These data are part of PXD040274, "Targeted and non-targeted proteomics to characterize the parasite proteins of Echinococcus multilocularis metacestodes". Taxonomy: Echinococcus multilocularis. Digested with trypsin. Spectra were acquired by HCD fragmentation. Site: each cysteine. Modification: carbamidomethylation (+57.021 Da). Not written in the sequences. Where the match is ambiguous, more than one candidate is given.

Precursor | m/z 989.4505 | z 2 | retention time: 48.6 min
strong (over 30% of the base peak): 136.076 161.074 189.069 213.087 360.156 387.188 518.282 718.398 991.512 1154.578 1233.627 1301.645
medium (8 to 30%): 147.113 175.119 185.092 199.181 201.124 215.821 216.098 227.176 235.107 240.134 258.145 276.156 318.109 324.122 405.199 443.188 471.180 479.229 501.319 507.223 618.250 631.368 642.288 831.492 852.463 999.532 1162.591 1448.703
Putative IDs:
1. GMEPDFFYCLSLLEEK | 99%
Modified residues: only the fixed ones
Chemical formula: C90H132N18O28S2
Calculated monoisotopic mass: 1976.8900 Da
Error: -1.8 ppm
Matched intensity: 73%
Backbone bonds with an ion: 13 of 15
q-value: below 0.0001
Protein: alanine transaminase (EmuJ_000317500, A0A068XV98)
Location: 466-481
Observed mass: 1976.886 Da
Residues whose order the peaks leave open: G1-M2, P4-D5
Ion assignments:
* 136.08 = imm. Y
* 147.11 = y1
* 161.07 = a2
* 185.09 = int PD-CO
* 189.07 = b2
* 199.18 = int LL-CO
* 201.12 = int LS
* 213.09 = int PD
* 227.18 = int LL
* 258.15 = y2-H2O
* 276.16 = y2
* 318.11 = b3
* 360.16 = int PDF
* 387.19 = y3-H2O
* 405.20 = y3
* 507.22 = int PDFF
* 518.28 = y4
* 631.37 = y5
* 718.40 = y6
* 831.49 = y7
* 991.51 = y8
* 1154.58 = y9
* 1301.65 = y10
* 1448.70 = y11